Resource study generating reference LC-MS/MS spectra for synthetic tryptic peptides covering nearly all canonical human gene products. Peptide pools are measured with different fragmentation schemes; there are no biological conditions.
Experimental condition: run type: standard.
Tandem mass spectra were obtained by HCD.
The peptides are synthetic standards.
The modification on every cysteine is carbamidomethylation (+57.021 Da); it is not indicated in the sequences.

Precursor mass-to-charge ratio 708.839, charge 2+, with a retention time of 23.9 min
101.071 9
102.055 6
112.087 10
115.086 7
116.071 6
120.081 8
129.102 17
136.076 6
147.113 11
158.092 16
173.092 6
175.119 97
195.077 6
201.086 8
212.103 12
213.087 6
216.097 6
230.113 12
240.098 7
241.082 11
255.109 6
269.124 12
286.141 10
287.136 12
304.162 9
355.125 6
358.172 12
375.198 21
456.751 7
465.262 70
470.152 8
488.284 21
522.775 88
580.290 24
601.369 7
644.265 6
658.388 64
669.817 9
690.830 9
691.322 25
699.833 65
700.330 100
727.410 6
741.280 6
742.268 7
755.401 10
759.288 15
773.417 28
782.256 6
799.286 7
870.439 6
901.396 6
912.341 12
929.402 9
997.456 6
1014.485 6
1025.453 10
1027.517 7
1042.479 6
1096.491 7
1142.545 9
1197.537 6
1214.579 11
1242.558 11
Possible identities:
1) QEDDRDGLLAER	confident
Mods: none
Share of listed intensity explained: 81%
Observed mass: 1415.663 Da
Order not shown by the fragments: Q1-E2
Fragment ions: 101.071 -> a1, 102.055 -> imm E, 112.087 -> imm R-NH3, 158.092 -> y1-NH3, 173.092 -> int(AE-CO), 175.119 -> y1, 201.086 -> int(AE), 230.113 -> a2, 240.098 -> b2-H2O, 241.082 -> b2-NH3, 286.141 -> int(DGL), 287.136 -> y2-NH3, 304.162 -> y2, 355.125 -> b3-H2O, 358.172 -> y3-NH3, 375.198 -> y3, 456.751 -> y8-NH3++, 465.262 -> y8++, 470.152 -> b4-H2O, 488.284 -> y4, 522.775 -> y9++, 580.290 -> y10++, 601.369 -> y5, 644.265 -> b5, 658.388 -> y6, 699.833 -> p-H2O++, 700.330 -> p-NH3++, 741.280 -> b6-H2O, 742.268 -> b6-NH3, 755.401 -> y7-H2O, 759.288 -> b6, 773.417 -> y7, 799.286 -> b7-NH3, 901.396 -> a8, 929.402 -> b8, 1014.485 -> a9, 1025.453 -> b9-NH3, 1027.517 -> y9-NH3, 1042.479 -> b9, 1096.491 -> b10-NH3, 1142.545 -> y10-NH3, 1242.558 -> b11